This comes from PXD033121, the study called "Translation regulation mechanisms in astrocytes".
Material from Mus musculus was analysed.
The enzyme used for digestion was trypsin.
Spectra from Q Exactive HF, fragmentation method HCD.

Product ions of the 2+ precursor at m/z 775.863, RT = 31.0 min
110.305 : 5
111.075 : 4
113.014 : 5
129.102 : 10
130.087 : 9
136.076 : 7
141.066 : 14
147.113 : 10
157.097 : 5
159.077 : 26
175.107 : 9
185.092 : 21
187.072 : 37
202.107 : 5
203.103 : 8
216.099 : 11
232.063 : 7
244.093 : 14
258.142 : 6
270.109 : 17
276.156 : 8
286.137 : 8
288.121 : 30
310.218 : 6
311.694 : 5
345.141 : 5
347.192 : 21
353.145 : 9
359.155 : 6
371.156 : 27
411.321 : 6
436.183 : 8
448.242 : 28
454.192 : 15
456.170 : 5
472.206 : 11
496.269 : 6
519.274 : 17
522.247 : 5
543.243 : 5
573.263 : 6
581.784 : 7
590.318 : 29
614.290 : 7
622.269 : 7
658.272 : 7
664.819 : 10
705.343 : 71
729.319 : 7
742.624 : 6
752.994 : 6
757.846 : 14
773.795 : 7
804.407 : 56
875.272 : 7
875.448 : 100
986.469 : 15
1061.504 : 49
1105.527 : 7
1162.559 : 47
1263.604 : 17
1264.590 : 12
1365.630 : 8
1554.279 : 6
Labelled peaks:
875.448 → y9
705.343 → y7
804.407 → y8
1061.504 → y10
1162.559 → y11
187.072 → b2
288.121 → b3
590.318 → y6
448.242 → y4
371.156 → b4-H2O
159.077 → a2
347.192 → y3
185.092 → internal TT-H2O
270.109 → b3-H2O
519.274 → y5
1263.604 → y12
472.206 → b5-H2O
129.102 → y1-H2O
147.113 → y1
130.087 → y1-NH3
175.107 → internal TT-CO
276.156 → y2
286.137 → internal AVD
203.103 → internal TT
658.272 → b6-H2O
581.784 → y11++
573.263 → y11-NH3++
359.155 → internal TE(cam)A
258.142 → y2-H2O
522.247 → y10-H2O++
Best hit: GETTTE(cam)AVDAATAEK (0.90)
PTMs: carbamidomethylation on E6 | Elemental formula: C62H103N17O29 | Calculated monoisotopic mass: 1549.7108 Da | Intensity explained: 73% | Backbone bonds with an ion: 13 of 14 | Protein: Immunoglobulin G-binding protein G (spg, P06654) | Neutral mass: 1549.711 Da